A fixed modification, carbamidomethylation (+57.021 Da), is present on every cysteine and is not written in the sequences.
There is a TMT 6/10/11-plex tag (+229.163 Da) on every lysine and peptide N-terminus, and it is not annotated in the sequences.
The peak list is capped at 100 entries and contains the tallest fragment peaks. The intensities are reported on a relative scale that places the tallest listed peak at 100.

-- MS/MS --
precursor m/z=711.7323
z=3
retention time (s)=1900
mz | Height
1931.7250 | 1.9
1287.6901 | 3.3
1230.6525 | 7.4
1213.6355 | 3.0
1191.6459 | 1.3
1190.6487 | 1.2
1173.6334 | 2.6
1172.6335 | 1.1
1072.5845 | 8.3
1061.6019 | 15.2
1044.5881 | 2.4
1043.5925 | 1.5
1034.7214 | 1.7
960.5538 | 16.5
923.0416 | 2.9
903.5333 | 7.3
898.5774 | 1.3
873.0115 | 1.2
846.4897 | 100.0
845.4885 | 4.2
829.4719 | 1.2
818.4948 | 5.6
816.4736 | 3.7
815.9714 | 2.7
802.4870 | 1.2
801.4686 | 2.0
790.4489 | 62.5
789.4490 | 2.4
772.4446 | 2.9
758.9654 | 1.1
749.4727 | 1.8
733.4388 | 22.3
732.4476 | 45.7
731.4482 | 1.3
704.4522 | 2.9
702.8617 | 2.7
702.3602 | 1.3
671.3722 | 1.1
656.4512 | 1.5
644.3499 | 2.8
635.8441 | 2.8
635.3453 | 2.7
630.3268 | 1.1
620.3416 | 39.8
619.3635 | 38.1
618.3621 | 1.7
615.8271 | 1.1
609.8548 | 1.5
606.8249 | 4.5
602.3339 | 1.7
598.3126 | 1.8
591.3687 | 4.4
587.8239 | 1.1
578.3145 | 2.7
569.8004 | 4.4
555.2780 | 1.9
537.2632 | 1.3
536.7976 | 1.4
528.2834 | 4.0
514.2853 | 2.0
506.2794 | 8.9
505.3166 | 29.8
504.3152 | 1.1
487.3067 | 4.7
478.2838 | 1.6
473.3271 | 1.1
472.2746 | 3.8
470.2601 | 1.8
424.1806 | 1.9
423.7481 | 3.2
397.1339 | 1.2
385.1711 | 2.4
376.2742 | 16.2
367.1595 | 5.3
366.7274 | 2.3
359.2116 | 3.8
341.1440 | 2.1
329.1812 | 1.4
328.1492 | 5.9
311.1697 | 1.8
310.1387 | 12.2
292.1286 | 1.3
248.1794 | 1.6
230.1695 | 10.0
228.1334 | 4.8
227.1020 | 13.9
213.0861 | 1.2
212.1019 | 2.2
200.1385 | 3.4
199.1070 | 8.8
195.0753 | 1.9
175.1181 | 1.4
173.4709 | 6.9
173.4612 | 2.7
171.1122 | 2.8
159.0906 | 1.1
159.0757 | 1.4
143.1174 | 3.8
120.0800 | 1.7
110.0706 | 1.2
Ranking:
1) EFLINPETGLGLDEK (very high, 99%)
Theoretical neutral mass: 2132.1771 Da
Precursor mass error: -0.9 ppm
Backbone bonds with an ion: 13 of 14
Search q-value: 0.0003
Organism: Chaetomium thermophilum
Stretches of unproven order: G11-L12
Peak assignments: 120.08 is imm. F, 143.12 is int. GL-CO, 159.08 is int. TG, 171.11 is int. GL, 199.11 is int. PE-CO, 200.14 is int. IN-CO, 212.10 is int. NP, 227.10 is int. PE, 228.13 is int. IN, 230.17 is cleaved tag, 310.14 is int. PET-H2O, 328.15 is int. PET, 329.18 is int. TGLG, 341.14 is int. NPE, 359.21 is b1+, 376.27 is y1+, 385.17 is int. PETG, 478.28 is a2+, 487.31 is y2-H2O+, 505.32 is y2+, 506.28 is b2+, 555.28 is int. PETGLG, 591.37 is a3+, 602.33 is y3-H2O+, 619.36 is b3+, 620.34 is y3+, 635.35 is y10-H2O++, 635.84 is y10-NH3++, 644.35 is y10++, 704.45 is a4+, 732.45 is b4+, 772.44 is y5-H2O+, 790.45 is y5+, 818.49 is a5+, 846.49 is b5+, 903.53 is y6+, 960.55 is y7+, 1043.59 is y8-H2O+, 1044.59 is a7+, 1061.60 is y8+, 1072.58 is b7+, 1172.63 is y9-H2O+, 1173.63 is b8+, 1190.65 is y9+, 1191.65 is y9+ iso1, 1213.64 is b9-NH3+, 1230.65 is b9+, 1287.69 is y10+

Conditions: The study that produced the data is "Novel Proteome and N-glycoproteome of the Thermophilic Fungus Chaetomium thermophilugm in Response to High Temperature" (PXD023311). Origin (species): Thermochaetoides thermophila. Experimental condition: strain: CGMCC 3.17990; material: mycelium; medium: CCM medium; time: 3 days growth; temperature: 30, 50 and 55 °C mixed in one TMT set; fraction: 13. The digesting enzyme was trypsin. Fragmentation by HCD; spectra measured on Q Exactive Plus.